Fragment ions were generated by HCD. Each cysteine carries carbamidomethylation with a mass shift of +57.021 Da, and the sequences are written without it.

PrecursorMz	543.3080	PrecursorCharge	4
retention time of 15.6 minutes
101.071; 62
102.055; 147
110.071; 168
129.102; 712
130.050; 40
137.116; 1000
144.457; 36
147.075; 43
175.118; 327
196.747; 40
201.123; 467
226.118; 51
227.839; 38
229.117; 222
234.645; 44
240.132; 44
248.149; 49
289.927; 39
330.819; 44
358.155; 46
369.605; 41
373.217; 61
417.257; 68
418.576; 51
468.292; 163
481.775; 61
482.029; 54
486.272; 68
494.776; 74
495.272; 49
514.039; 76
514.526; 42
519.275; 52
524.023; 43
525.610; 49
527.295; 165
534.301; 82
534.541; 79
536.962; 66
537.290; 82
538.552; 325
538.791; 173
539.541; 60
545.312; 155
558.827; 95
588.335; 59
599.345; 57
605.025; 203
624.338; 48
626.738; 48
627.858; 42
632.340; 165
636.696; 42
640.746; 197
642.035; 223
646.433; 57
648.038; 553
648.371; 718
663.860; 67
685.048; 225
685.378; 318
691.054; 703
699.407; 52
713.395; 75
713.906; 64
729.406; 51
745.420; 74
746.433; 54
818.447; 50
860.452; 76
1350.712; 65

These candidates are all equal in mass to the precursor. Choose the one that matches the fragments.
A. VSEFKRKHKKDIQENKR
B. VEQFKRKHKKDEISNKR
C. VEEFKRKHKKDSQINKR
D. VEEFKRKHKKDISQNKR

Answer: D (VEEFKRKHKKDISQNKR).

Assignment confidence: 0.99
Peak annotations: {"175.118": "y1", "417.257": "y3", "545.312": "y4", "632.340": "y5", "745.420": "y6", "373.217": "y6++", "860.452": "y7", "494.776": "y8++", "558.827": "y9++", "418.576": "y10+++", "605.025": "y14+++", "648.038": "y15+++", "691.054": "y16+++", "229.117": "b2", "358.155": "b3", "713.395": "b11++", "486.272": "y8-NH3++", "519.275": "b8-NH3++", "201.123": "a2", "101.071": "imm(Q)", "102.055": "imm(E)", "110.071": "imm(H)", "648.371": "y15+++ 13C"}